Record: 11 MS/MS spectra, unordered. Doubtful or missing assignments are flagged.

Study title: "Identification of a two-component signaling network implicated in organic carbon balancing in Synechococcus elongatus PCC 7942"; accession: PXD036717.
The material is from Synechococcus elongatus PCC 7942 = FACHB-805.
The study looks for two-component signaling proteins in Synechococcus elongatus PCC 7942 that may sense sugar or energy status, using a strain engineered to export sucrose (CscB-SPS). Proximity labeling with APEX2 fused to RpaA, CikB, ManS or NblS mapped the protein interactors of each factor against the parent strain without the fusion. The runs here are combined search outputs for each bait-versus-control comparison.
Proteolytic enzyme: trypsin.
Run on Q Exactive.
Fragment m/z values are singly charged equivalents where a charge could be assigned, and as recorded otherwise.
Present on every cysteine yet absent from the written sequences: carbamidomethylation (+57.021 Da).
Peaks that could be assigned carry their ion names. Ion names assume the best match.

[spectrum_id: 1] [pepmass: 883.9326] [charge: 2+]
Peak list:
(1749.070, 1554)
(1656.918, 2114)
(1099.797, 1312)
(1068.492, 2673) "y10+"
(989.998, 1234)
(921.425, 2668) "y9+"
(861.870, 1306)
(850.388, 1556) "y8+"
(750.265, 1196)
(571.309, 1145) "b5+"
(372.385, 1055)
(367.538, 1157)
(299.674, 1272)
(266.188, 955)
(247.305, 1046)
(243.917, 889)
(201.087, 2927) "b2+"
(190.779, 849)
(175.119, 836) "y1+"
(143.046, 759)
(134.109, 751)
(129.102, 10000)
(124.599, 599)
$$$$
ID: EALKEQFAAATSQ(+0.98)SER (favoured, 80%)
Measured neutral mass: 1765.851 Da

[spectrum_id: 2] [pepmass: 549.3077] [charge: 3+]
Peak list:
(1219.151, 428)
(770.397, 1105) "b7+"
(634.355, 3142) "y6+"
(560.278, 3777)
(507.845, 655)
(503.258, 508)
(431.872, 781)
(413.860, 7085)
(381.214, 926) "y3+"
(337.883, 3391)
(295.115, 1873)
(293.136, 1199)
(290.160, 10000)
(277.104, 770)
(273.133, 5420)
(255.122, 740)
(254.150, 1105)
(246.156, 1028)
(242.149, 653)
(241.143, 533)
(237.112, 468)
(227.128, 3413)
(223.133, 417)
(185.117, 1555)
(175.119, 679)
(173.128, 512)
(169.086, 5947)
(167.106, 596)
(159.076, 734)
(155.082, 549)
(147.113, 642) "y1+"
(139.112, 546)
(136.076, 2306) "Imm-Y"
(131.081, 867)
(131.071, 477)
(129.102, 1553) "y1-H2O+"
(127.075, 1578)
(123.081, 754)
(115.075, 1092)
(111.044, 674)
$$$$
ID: KIEVNGELQPGVYAK with an M+1 precursor (uncertain, 60%)
Measured neutral mass: 1644.901 Da (M+1 peak)

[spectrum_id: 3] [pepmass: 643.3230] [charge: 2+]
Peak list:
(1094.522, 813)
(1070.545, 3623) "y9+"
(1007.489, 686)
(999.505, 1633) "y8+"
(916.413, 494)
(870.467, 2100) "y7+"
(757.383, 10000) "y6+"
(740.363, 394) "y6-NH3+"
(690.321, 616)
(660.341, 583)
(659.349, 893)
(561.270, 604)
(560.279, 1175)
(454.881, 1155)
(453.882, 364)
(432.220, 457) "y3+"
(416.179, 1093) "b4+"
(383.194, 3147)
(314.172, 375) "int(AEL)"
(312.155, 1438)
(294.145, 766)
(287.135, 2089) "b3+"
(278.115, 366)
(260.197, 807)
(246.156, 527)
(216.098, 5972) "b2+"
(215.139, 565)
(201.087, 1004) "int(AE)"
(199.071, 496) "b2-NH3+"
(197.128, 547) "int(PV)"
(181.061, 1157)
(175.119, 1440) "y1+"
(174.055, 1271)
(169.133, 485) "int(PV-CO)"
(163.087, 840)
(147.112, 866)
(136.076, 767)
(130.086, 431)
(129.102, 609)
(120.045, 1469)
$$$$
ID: SQAELPVQ(+0.98)QER (favoured, 75%)
Measured neutral mass: 1284.631 Da

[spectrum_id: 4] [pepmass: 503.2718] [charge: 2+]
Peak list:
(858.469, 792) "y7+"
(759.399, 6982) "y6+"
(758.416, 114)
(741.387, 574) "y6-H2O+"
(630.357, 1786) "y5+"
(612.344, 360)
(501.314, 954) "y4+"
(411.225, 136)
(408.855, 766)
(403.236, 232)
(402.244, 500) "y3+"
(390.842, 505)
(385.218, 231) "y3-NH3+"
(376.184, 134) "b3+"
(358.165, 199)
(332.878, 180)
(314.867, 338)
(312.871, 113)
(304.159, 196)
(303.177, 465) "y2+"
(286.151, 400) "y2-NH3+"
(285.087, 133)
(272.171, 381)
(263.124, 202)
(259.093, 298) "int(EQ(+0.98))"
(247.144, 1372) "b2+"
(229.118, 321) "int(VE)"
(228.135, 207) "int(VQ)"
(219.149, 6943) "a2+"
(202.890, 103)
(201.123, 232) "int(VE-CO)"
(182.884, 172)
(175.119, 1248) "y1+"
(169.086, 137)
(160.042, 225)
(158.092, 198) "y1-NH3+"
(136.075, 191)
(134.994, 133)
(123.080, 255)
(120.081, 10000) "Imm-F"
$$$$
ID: FVEQ(+0.98)VVQR (secure, 99%)
PTMs: deamidation on Q4; Calculated mass: 1004.5291 Da; Share of listed intensity explained: 87%; Measured neutral mass: 1004.529 Da; Stretches of unproven order: none

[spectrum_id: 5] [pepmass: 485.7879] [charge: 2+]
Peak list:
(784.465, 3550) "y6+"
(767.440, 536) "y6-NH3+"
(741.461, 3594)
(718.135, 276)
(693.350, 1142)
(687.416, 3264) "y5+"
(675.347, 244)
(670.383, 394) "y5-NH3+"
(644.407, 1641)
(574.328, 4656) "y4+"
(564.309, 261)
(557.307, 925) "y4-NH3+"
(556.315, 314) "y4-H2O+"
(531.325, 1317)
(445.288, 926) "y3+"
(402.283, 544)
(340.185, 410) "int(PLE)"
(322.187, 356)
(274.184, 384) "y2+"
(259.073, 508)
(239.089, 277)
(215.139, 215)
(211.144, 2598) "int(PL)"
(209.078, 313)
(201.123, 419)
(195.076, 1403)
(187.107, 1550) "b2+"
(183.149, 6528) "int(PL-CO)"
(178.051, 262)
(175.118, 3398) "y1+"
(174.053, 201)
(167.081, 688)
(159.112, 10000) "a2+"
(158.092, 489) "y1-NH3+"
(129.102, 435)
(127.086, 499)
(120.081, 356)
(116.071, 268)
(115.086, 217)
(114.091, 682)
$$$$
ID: SVPLEK(+43.01)VR (probable, 90%)
PTMs: carbamylation on K6; Calculated mass: 969.5607 Da; Share of listed intensity explained: 71%; Measured neutral mass: 969.561 Da; Stretches of unproven order: S1-V2

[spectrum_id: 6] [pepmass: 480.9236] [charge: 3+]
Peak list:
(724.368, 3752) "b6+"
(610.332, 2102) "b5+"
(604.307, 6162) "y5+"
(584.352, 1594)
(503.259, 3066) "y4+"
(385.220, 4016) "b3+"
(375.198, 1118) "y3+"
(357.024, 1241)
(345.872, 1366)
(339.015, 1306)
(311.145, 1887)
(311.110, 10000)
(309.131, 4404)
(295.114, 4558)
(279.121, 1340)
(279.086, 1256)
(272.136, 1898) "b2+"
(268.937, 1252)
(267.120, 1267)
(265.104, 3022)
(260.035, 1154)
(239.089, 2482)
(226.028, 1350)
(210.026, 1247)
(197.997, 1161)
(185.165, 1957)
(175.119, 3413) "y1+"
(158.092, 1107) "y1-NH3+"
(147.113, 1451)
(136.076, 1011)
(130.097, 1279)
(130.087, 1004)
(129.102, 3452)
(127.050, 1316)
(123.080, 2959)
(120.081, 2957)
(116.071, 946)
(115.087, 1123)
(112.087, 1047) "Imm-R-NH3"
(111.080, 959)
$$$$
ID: DRLPQNLTQAQ(+0.98)R (probable, 95%)
PTMs: deamidation on Q11; Calculated mass: 1439.7481 Da; Share of listed intensity explained: 31%; Measured neutral mass: 1439.749 Da; Stretches of unproven order: D1-R2, P4-Q5, A10-Q11

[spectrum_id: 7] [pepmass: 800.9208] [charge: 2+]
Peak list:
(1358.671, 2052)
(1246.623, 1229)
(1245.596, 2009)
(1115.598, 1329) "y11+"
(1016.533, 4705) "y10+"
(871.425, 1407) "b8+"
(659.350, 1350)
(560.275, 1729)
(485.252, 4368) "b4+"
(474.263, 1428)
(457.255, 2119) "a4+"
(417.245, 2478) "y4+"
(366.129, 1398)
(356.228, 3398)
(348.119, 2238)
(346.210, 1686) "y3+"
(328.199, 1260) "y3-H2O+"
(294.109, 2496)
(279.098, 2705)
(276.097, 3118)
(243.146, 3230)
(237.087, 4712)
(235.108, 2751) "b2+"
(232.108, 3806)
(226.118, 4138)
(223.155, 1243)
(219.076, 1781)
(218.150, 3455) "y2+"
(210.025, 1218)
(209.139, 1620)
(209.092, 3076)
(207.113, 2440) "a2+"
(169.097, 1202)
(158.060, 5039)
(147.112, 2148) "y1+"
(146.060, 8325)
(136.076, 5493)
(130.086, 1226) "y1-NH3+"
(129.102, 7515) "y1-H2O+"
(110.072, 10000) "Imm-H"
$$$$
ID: SFLHVTADQAIAQAK with an M+1 precursor (probable, 90%)
PTMs: none; Calculated mass: 1598.8417 Da; Share of listed intensity explained: 41%; Measured neutral mass: 1599.827 Da (M+1 peak); Stretches of unproven order: S1-F2, L3-H4, T6-D8, Q9-I11

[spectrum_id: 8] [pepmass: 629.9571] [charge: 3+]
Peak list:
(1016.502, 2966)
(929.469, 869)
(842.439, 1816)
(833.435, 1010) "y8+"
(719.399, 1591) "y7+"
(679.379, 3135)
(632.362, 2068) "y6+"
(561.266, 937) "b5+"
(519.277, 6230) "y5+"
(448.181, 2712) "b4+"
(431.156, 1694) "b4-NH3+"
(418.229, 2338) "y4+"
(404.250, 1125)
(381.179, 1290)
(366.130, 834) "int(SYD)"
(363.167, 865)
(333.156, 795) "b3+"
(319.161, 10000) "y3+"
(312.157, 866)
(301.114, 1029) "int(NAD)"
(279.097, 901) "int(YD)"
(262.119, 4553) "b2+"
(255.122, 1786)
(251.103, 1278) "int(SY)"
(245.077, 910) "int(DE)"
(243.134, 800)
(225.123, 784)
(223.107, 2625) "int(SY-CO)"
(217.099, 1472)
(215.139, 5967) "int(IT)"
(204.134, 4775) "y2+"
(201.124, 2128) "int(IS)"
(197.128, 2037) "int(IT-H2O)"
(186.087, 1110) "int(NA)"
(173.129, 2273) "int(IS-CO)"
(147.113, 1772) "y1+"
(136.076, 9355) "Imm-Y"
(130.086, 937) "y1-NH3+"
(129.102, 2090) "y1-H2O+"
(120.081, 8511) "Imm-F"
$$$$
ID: FNADISYDENSITVN(+0.98)GK (secure, 99%)
PTMs: deamidation on N15; Calculated mass: 1886.8534 Da; Share of listed intensity explained: 82%; Measured neutral mass: 1886.849 Da; Stretches of unproven order: F1-N2, S6-E9

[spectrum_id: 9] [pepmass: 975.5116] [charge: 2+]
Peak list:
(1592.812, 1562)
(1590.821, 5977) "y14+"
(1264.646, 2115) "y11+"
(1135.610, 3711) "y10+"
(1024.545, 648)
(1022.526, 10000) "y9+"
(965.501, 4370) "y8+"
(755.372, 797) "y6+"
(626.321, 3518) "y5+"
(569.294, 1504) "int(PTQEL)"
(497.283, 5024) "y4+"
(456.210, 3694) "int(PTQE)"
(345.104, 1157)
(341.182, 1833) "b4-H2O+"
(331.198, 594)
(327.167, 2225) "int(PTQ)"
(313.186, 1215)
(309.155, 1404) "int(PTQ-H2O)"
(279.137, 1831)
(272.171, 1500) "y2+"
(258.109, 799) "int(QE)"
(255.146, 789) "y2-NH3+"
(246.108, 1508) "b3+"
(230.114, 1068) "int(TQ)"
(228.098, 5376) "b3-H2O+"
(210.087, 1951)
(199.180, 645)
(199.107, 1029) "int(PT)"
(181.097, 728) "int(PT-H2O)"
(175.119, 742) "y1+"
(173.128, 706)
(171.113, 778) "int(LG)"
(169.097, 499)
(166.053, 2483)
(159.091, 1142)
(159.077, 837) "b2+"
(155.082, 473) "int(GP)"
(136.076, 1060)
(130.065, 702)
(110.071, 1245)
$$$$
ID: ASSLPTQELGPLEEPQPR with an M+1 precursor (probable, 90%)
PTMs: none; Calculated mass: 1947.9902 Da; Share of listed intensity explained: 78%; Measured neutral mass: 1949.009 Da (M+1 peak); Stretches of unproven order: A1-S2, P5-Q7, P11-L12, P15-Q16

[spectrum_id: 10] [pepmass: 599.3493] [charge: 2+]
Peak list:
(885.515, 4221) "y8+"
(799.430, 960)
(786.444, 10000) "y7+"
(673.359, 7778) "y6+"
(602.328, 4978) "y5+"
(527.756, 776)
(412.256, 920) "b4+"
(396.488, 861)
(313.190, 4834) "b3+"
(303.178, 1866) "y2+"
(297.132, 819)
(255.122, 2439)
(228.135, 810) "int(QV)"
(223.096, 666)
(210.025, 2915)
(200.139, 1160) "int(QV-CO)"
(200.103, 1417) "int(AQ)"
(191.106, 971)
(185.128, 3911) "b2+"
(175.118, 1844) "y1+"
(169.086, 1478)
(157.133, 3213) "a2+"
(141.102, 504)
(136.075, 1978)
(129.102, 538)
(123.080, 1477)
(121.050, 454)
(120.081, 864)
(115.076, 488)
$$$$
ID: LAQVLAGLQ(+0.98)QR (probable, 90%) or LAQVLAGLQQ(+0.98)R (outside chance, 5%)
PTMs: deamidation on Q9; Calculated mass: 1196.6877 Da; Share of listed intensity explained: 72%; Measured neutral mass: 1196.684 Da; Stretches of unproven order: L1-A2, G7-Q9

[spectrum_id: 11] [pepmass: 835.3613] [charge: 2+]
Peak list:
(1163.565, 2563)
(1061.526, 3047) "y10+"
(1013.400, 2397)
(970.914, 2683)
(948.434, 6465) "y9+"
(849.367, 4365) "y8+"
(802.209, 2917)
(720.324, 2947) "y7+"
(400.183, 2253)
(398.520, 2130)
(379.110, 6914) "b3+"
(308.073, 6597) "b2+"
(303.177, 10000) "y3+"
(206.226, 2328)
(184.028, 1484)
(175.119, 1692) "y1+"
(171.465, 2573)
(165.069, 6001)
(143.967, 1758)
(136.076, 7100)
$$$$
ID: M(+15.99)CAETIVETSNN(+0.98)GAR (secure, 98%)
PTMs: oxidation on M1 and deamidation on N12; Calculated mass: 1668.7083 Da; Share of listed intensity explained: 54%; Measured neutral mass: 1668.708 Da; Stretches of unproven order: M1-C2, E4-T5, T9-N12, G13-A14